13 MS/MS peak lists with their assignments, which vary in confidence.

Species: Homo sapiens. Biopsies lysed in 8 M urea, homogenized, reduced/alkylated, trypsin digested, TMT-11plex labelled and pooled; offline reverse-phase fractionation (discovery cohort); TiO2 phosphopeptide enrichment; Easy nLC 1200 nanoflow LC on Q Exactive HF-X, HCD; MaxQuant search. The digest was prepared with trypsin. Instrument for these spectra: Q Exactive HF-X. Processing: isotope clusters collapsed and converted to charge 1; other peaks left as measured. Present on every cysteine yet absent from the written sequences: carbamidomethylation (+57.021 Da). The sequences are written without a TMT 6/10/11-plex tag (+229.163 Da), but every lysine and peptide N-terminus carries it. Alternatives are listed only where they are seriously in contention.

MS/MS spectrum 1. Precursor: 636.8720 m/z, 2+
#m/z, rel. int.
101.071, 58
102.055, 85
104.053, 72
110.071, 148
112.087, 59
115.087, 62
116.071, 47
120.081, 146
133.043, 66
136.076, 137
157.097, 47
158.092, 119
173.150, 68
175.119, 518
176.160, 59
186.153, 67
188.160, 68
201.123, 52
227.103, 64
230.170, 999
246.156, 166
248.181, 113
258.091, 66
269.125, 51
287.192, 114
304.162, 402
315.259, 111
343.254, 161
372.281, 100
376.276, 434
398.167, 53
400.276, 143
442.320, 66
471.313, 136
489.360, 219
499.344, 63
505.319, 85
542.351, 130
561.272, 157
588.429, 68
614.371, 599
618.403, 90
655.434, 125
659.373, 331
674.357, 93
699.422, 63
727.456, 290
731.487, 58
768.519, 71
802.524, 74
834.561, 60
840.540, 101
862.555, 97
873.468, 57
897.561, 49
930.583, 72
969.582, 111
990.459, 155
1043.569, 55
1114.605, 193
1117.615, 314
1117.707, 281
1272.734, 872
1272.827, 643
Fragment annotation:
175.119 y1 +R
304.162 y2 +E
659.373 y5 +LIE
873.468 y7 +VD
287.192 b1 +G
400.276 b2 +I
499.344 b3 +V
614.371 b4 +D
727.456 b5 +L
840.540 b6 +I
969.582 b7 +E
158.092 y1-NH3
372.281 a2
1272.734 precursor
102.055 imm(E)
112.087 imm(R-NH3)
230.170 whole tag
Proposed peptides:
1. GIVDLIEER, probability 0.99
Calculated mass: 1271.7288 Da | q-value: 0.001 | Precursor neutral mass: 1271.729 Da

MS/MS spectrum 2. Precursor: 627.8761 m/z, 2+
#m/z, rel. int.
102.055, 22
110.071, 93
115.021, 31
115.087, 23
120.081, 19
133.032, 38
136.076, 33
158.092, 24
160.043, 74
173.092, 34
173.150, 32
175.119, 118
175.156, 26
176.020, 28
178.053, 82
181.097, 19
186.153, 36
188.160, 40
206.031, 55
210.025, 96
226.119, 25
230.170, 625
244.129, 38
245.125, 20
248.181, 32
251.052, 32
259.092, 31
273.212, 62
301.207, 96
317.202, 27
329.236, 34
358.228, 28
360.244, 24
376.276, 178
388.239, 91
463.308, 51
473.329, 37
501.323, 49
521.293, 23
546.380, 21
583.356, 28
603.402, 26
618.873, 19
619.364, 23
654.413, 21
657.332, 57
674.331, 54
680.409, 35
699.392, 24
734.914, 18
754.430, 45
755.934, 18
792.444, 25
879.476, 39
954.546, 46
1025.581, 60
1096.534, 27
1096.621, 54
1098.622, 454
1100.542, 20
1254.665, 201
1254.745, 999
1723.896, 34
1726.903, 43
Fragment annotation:
376.276 y1 +K
463.308 y2 +S
754.430 y4 +QY
954.546 y6 +SI
301.207 b1 +A
388.239 b2 +S
501.323 b3 +I
792.444 b5 +QY
879.476 b6 +S
273.212 a1
360.244 a2
473.329 a3
618.873 precursor-H2O^2
619.364 precursor-NH3^2
1254.745 precursor
136.076 imm(Y)
230.170 whole tag
Proposed peptides:
1. ASIQYSK, probability 0.90
Calculated mass: 1253.7385 Da | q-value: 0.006 | Precursor neutral mass: 1253.738 Da

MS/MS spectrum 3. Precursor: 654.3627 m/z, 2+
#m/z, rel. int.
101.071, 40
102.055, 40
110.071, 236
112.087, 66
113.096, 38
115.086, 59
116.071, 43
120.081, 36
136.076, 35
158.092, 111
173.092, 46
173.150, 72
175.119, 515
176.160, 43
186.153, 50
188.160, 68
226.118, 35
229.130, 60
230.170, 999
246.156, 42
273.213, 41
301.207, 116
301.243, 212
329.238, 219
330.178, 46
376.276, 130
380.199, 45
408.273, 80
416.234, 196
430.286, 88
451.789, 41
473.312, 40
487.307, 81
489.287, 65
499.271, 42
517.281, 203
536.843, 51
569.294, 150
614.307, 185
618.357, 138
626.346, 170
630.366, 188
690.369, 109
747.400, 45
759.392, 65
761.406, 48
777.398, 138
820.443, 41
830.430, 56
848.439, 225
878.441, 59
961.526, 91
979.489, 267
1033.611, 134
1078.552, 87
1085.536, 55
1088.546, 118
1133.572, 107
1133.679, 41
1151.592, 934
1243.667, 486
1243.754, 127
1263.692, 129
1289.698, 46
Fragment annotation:
175.119 y1 +R
246.156 y2 +A
618.357 y6
747.400 y7 +E
878.441 y8 +M
979.489 y9 +T
329.238 b1 +V
430.286 b2 +T
690.369 b4 +ME
777.398 b5 +S
848.439 b6 +A
961.526 b7 +L
158.092 y1-NH3
229.130 y2-NH3
330.178 y3-NH3
759.392 b5-H2O
830.430 b6-H2O
301.243 a1
820.443 a6
102.055 imm(E)
112.087 imm(R-NH3)
230.170 whole tag
Proposed peptides:
1. VTMESALTAR, probability 0.99
Calculated mass: 1306.7118 Da | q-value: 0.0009 | Precursor neutral mass: 1306.711 Da

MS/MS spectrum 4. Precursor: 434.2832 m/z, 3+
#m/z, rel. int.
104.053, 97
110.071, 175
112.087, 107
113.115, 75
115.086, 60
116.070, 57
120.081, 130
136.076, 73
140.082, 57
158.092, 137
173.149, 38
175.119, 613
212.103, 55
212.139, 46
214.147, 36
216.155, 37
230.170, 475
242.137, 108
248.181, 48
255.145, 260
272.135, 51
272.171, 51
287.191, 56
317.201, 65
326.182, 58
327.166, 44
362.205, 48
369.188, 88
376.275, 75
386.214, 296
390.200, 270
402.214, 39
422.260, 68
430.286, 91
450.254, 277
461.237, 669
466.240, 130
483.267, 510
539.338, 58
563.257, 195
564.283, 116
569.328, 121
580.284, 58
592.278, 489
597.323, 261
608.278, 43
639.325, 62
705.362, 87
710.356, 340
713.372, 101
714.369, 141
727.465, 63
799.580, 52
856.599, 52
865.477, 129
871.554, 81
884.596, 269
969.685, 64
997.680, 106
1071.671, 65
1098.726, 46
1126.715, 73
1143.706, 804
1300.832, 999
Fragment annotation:
175.119 y1 +R
871.554 y5
317.201 b1 +S
430.286 b2 +L
884.596 b4 +PK
997.680 b5 +I
1126.715 b6 +E
158.092 y1-NH3
856.599 a4
969.685 a5
1098.726 a6
1300.832 precursor
112.087 imm(R-NH3)
230.170 whole tag
Proposed peptides:
1. SLPKIER, probability 0.90
Calculated mass: 1299.8280 Da | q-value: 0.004 | Precursor neutral mass: 1299.828 Da

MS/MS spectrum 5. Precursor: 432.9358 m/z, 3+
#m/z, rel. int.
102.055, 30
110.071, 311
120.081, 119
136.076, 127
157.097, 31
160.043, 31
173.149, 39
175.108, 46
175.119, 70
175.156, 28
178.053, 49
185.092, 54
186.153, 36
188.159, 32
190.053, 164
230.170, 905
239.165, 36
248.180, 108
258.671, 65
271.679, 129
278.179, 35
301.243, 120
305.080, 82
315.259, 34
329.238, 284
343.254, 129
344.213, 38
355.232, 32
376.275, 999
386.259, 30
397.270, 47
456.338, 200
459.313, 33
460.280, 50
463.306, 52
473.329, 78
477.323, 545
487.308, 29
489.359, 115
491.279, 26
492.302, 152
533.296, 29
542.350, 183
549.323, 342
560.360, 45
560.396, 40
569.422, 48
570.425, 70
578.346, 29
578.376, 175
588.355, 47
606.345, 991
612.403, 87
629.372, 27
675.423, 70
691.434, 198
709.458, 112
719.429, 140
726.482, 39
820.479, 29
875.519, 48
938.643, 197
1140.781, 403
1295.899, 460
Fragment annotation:
376.275 y1 +K
477.323 y2 +T
239.165 y2^2
578.376 y3 +T
329.238 b1 +V
492.302 b2 +Y
549.323 b3 +G
606.345 b4 +G
719.429 b5 +L
820.479 b6 +T
459.313 y2-H2O
560.360 y3-H2O
301.243 a1
578.346 a4
691.434 a5
136.076 imm(Y)
230.170 whole tag
Proposed peptides:
1. VYGGLTTK, probability 0.99
Calculated mass: 1295.7855 Da | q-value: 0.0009 | Precursor neutral mass: 1295.786 Da

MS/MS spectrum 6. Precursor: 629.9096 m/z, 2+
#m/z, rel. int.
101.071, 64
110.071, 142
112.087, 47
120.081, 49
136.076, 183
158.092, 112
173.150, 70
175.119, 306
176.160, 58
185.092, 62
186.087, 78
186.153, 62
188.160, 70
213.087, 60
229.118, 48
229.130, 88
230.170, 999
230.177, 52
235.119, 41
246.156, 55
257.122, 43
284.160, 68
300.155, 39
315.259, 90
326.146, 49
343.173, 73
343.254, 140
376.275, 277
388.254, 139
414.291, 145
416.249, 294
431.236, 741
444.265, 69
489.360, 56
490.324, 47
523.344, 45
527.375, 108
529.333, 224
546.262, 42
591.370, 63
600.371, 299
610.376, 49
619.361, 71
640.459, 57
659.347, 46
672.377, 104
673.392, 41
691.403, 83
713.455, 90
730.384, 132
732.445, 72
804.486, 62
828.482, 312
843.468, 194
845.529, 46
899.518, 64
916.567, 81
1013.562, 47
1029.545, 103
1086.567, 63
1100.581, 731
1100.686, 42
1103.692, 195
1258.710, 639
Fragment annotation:
376.275 y1 +K
619.361 y3 +NE
732.445 y4 +L
845.529 y5 +L
916.567 y6 +A
343.254 b1 +L
414.291 b2 +A
527.375 b3 +L
640.459 b4 +L
315.259 a1
230.170 whole tag
Proposed peptides:
1. LALLNEK, probability 0.90
Calculated mass: 1257.8062 Da | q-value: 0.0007 | Precursor neutral mass: 1257.805 Da

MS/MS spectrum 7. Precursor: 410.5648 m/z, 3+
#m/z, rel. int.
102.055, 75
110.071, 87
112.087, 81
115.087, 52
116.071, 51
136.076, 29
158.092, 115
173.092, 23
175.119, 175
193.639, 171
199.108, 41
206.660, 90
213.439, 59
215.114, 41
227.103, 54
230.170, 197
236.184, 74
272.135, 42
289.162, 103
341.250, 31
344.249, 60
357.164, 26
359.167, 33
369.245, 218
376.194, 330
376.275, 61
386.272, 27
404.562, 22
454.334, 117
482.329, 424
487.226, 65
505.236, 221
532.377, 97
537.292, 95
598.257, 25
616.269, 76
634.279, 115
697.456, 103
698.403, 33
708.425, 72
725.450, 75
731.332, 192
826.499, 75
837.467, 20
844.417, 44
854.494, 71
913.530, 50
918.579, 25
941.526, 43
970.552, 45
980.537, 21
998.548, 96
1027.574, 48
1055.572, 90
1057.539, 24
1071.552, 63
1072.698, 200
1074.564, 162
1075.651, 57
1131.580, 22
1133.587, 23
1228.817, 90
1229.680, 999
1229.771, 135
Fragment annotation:
175.119 y1 +R
289.162 y3 +GG
376.194 y4 +S
505.236 y5 +E
634.279 y6 +E
731.332 y7 +P
844.417 y8 +L
386.272 b1 +R
193.639 b1^2
725.450 b4 +LPE
854.494 b5 +E
941.526 b6 +S
998.548 b7 +G
1055.572 b8 +G
158.092 y1-NH3
215.114 y2-NH3
272.135 y3-NH3
359.167 y4-NH3
487.226 y5-H2O
616.269 y6-H2O
357.164 y7-H2O^2
482.329 b2-NH3
708.425 b4-NH3
837.467 b5-NH3
980.537 b7-H2O
697.456 a4
826.499 a5
913.530 a6
970.552 a7
1027.574 a8
404.562 precursor-H2O^3
1229.680 precursor
199.108 internal PE-CO
227.103 internal PE
102.055 imm(E)
112.087 imm(R-NH3)
230.170 whole tag
Proposed peptides:
1. RLPEESGGR, probability 0.99
Calculated mass: 1228.6727 Da | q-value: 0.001 | Precursor neutral mass: 1228.673 Da

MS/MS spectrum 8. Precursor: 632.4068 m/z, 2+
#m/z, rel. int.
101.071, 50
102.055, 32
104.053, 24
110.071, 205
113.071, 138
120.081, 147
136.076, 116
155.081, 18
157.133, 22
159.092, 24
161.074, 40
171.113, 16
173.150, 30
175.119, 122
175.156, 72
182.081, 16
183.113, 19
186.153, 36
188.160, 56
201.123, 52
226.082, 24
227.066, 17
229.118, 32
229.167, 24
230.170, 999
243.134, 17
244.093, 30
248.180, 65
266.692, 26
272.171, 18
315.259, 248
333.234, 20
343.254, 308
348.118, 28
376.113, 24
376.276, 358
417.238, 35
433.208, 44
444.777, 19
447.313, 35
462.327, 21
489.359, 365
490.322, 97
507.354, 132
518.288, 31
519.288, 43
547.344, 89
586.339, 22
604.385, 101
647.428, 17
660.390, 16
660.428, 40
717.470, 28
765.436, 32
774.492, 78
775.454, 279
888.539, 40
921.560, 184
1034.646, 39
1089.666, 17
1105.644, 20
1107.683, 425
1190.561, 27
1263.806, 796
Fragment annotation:
376.276 y1 +K
489.359 y2 +L
604.385 y3 +D
717.470 y4 +L
774.492 y5 +G
921.560 y6 +F
343.254 b1 +I
490.322 b2 +F
547.344 b3 +G
660.428 b4 +L
775.454 b5 +D
888.539 b6 +L
315.259 a1
462.327 a2
1263.806 precursor
433.208 internal FGLD
120.081 imm(F)
230.170 whole tag
Proposed peptides:
1. IFGLDLK, probability 0.75
2. IFGLDIK, probability 0.20
Precursor neutral mass: 1262.799 Da

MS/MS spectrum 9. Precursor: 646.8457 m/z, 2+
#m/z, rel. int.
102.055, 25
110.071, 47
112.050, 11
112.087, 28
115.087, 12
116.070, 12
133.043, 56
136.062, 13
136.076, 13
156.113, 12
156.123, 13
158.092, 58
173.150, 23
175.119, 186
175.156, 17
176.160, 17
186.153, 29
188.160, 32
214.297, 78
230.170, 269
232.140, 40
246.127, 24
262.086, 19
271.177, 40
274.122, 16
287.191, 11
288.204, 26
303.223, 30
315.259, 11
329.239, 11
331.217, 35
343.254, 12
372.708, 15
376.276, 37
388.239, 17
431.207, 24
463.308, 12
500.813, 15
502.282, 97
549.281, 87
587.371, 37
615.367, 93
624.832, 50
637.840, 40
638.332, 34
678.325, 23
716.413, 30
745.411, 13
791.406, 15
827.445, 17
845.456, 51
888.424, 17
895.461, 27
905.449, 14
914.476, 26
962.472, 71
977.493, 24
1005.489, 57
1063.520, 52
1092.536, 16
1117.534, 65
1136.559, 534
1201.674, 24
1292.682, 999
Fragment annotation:
175.119 y1 +R
288.204 y2 +L
549.281 y4 +TC
678.325 y5 +E
791.406 y6 +L
905.449 y7 +N
962.472 y8 +G
331.217 b1 +T
388.239 b2 +G
502.282 b3 +N
615.367 b4 +L
845.456 b6 +ET
1005.489 b7 +C
158.092 y1-NH3
271.177 y2-NH3
431.207 y3-NH3
888.424 y7-NH3
827.445 b6-H2O
303.223 a1
587.371 a4
977.493 a7
637.840 precursor-H2O^2
638.332 precursor-NH3^2
1292.682 precursor
102.055 imm(E)
112.087 imm(R-NH3)
133.043 imm(C(cam))
230.170 whole tag
Proposed peptides:
1. TGNLETCLR, probability 0.99
Calculated mass: 1291.6757 Da | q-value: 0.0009 | Precursor neutral mass: 1291.677 Da

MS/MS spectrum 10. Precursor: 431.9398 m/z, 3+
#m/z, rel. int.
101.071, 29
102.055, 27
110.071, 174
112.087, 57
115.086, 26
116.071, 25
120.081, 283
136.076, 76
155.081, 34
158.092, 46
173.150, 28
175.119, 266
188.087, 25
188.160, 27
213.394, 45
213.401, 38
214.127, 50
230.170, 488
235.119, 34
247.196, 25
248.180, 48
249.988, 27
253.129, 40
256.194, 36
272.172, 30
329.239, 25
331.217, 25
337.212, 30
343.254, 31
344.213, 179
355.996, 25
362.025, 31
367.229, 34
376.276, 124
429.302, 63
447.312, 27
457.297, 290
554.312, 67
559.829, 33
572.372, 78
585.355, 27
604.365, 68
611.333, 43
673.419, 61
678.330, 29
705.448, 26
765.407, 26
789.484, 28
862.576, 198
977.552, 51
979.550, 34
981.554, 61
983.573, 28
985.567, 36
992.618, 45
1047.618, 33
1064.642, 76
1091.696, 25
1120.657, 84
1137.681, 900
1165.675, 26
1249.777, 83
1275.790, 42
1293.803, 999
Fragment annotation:
175.119 y1 +R
344.213 b1 +N
457.297 b2 +I
604.365 b3 +F
158.092 y1-NH3
572.372 y3-NH3
673.419 y4-NH3
337.212 y4-NH3^2
429.302 a2
1293.803 precursor
112.087 imm(R-NH3)
120.081 imm(F)
230.170 whole tag
Proposed peptides:
1. NIFTGKR, probability 0.85
Calculated mass: 1292.7971 Da | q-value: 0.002 | Precursor neutral mass: 1292.798 Da

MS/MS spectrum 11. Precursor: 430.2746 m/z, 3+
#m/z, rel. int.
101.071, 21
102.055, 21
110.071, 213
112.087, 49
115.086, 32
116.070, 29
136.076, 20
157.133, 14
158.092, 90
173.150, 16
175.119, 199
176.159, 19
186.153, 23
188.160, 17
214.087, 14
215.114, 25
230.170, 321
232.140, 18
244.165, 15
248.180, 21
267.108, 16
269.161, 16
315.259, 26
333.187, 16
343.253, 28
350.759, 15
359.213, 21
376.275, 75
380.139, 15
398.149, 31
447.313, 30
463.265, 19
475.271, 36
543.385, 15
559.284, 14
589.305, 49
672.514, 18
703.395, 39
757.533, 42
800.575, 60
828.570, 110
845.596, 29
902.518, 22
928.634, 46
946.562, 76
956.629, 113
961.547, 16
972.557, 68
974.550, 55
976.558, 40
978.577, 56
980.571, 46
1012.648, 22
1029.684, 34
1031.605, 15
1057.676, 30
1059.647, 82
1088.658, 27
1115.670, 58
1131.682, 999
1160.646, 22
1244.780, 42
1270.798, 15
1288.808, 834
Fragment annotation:
175.119 y1 +R
232.140 y2 +G
333.187 y3 +T
589.305 y6 +GAQ
946.562 y7 +K
343.253 b1 +L
350.759 b2^2 +K
757.533 b3 +G
828.570 b4 +A
956.629 b5 +Q
1057.676 b6 +T
158.092 y1-NH3
215.114 y2-NH3
315.259 a1
672.514 a2
800.575 a4
928.634 a5
1029.684 a6
1288.808 precursor
101.071 imm(Q)
112.087 imm(R-NH3)
230.170 whole tag
Proposed peptides:
1. LKGAQTGR, probability 0.99
Calculated mass: 1287.8029 Da | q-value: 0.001 | Precursor neutral mass: 1287.802 Da

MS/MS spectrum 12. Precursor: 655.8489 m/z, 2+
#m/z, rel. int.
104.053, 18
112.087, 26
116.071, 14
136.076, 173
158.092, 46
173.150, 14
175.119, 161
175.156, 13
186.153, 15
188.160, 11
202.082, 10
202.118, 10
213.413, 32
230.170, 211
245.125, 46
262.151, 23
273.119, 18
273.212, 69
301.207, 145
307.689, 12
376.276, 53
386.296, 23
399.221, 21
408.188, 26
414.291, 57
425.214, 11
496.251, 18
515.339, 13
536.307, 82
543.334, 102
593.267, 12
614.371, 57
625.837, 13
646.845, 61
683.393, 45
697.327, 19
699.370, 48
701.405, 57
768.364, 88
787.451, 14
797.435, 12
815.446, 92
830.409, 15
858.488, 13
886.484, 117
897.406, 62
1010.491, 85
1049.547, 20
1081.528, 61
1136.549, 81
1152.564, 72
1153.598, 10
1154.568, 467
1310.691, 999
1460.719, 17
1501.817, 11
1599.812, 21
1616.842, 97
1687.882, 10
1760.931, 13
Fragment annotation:
175.119 y1 +R
262.151 y2 +S
425.214 y3 +Y
496.251 y4 +A
697.327 y6 +SN
768.364 y7 +A
897.406 y8 +E
1010.491 y9 +I
301.207 b1 +A
414.291 b2 +I
543.334 b3 +E
614.371 b4 +A
701.405 b5 +S
815.446 b6 +N
886.484 b7 +A
1049.547 b8 +Y
158.092 y1-NH3
245.125 y2-NH3
408.188 y3-NH3
593.267 y5-NH3
683.393 b5-H2O
797.435 b6-H2O
273.212 a1
386.296 a2
515.339 a3
787.451 a6
858.488 a7
646.845 precursor-H2O^2
1310.691 precursor
273.119 internal ASN
112.087 imm(R-NH3)
136.076 imm(Y)
230.170 whole tag
Proposed peptides:
1. AIEASNAYSR, probability 0.99
Calculated mass: 1309.6829 Da | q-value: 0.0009 | Precursor neutral mass: 1309.683 Da

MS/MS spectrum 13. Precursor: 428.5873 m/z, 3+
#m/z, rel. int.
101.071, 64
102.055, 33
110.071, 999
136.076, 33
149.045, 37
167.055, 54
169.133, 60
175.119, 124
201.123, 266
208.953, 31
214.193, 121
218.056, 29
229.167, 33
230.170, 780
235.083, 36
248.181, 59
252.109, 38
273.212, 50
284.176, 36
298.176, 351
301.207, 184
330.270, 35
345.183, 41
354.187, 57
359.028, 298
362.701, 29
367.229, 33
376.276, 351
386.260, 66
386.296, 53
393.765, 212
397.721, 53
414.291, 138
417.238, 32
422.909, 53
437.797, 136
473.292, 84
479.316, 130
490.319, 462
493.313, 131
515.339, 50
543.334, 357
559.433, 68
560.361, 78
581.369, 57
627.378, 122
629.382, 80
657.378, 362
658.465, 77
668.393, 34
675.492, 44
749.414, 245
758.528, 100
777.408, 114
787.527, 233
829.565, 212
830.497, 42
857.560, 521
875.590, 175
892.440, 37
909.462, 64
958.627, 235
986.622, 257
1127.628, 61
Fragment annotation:
376.276 y1 +K
490.319 y2 +N
627.378 y3 +H
301.207 b1 +A
414.291 b2 +I
543.334 b3 +E
657.378 b4 +N
397.721 b5^2 +H
473.292 y2-NH3
362.701 y4-NH3^2
777.408 b5-NH3
273.212 a1
386.296 a2
515.339 a3
629.382 a4
422.909 precursor-NH3^3
102.055 imm(E)
110.071 imm(H)
230.170 whole tag
Proposed peptides:
1. AIENHNK, probability 0.99
Calculated mass: 1282.7399 Da | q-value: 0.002 | Precursor neutral mass: 1282.740 Da